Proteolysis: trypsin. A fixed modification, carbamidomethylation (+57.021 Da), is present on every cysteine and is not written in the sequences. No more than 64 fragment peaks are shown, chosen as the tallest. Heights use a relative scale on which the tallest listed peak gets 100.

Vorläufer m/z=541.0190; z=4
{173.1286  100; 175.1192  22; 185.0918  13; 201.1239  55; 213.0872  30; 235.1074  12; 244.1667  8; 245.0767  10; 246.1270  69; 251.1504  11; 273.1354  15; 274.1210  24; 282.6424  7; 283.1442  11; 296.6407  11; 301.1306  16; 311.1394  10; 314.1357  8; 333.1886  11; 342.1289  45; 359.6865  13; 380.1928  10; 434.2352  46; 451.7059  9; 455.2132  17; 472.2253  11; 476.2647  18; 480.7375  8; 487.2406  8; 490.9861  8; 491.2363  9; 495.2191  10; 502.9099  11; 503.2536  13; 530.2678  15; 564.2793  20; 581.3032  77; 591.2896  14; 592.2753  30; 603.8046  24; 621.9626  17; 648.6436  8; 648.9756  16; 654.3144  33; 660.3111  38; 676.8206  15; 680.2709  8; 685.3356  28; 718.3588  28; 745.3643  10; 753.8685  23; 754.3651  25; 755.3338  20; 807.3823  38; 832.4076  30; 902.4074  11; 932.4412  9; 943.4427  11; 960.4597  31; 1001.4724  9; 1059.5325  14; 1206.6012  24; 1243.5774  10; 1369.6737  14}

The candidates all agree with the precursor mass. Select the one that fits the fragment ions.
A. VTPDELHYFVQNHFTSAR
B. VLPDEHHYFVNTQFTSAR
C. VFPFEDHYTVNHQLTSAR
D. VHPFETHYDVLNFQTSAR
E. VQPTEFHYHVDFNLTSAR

A

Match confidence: confident
Fragment ions:
mz,ion
175.1192,y1
333.1886,y3
434.2352,y4
581.3032,y5
718.3588,y6
359.6865,y6^2
832.4076,y7
960.4597,y8
480.7375,y8^2
1059.5325,y9
530.2678,y9^2
1206.6012,y10
603.8046,y10^2
1369.6737,y11
685.3356,y11^2
753.8685,y12^2
502.9099,y12^3
932.4412,y15^2
621.9626,y15^3
654.3144,y16^3
490.9861,y16^4
201.1239,b2
564.2793,y5-NH3
282.6424,y5-NH3^2
943.4427,y8-NH3
472.2253,y8-NH3^2
676.8206,y11-NH3^2
173.1286,a2
185.0918,internal PD-CO
213.0872,internal PD
245.0767,internal DE
251.1504,internal LH
273.1354,internal HY-CO
283.1442,internal YF-CO
301.1306,internal HY
311.1394,internal YF
314.1357,internal TPD
342.1289,internal PDE
380.1928,internal ELH
455.2132,internal PDEL
495.2191,internal DELH
592.2753,internal PDELH
755.3338,internal PDELHY
491.2363,y16^4 isotope
754.3651,y12^2 isotope